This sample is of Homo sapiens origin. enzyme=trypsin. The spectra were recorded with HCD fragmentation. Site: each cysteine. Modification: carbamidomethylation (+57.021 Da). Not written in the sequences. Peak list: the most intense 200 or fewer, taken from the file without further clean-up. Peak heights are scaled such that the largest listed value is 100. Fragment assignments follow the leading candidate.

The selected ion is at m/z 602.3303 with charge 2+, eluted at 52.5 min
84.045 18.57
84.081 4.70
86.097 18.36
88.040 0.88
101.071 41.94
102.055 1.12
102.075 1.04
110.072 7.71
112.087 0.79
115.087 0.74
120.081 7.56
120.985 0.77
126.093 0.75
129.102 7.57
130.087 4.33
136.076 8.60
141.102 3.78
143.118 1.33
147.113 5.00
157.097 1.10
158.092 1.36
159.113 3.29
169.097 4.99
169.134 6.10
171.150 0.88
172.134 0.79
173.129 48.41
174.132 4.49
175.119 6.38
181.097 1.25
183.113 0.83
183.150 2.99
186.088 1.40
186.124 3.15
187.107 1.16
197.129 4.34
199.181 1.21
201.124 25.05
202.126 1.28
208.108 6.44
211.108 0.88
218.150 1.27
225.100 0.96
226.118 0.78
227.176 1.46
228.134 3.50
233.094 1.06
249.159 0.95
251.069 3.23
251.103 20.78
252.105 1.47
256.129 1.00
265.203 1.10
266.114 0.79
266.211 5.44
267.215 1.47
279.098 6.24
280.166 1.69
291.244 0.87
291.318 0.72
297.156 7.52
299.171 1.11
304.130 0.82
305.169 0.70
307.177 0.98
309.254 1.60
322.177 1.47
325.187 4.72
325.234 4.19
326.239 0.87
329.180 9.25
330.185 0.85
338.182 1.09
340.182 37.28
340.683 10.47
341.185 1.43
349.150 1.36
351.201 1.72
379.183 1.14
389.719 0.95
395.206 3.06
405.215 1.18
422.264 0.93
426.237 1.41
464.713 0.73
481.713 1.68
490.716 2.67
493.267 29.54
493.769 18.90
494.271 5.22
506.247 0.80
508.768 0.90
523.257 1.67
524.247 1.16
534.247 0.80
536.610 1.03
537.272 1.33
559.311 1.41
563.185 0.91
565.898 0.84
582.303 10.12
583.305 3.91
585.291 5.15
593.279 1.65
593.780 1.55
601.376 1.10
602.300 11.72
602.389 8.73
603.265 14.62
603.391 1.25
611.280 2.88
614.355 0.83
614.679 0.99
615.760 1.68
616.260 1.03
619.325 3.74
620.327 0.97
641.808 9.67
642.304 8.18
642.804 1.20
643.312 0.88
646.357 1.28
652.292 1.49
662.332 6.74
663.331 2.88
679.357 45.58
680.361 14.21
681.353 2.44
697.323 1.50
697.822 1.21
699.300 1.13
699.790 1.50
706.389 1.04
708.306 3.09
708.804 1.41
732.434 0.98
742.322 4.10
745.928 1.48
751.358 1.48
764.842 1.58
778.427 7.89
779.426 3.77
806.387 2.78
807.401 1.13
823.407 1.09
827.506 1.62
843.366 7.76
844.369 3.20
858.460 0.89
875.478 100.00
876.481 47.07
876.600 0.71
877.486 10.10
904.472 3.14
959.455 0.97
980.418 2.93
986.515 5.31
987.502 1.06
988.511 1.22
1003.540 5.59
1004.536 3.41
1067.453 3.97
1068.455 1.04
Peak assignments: 175.119 y1 +R, 338.182 y2 +Y, 582.303 y4 +PF, 679.357 y5 +P, 340.182 y5++, 778.427 y6 +V, 389.719 y6++, 875.478 y7 +P, 1003.540 y8 +Q, 201.124 b2 +TV, 329.180 b3 +Q, 426.237 b4 +P, 158.092 y1-NH3, 662.332 y5-NH3, 858.460 y7-NH3, 986.515 y8-NH3, 183.113 b2-H2O, 173.129 a2, 169.134 int. PV-CO, 197.129 int. PV, 226.118 int. QP, 228.134 int. VQ, 325.187 int. VQP, 84.045 imm Q-NH3, 101.071 imm Q, 112.087 imm R-NH3, 120.081 imm F, 136.076 imm Y, 102.075 imm Q isotope, 174.132 a2 isotope, 202.126 b2 isotope, 330.185 b3 isotope, 340.683 y5++ isotope, 341.185 y5++ 2nd isotope, 583.305 y4 isotope, 663.331 y5-NH3 isotope, 680.361 y5 isotope, 779.426 y6 isotope, 876.481 y7 isotope, 877.486 y7 2nd isotope, 1004.536 y8 isotope
Best hit: TVQPVPPFYR
Match confidence: 99%
PTMs: none
Mass error: +1.0 ppm
Share of listed intensity explained: 58%
Species: Homo sapiens
Measured neutral mass: 1202.646 Da
Stretches of unproven order: T1-V2, P7-F8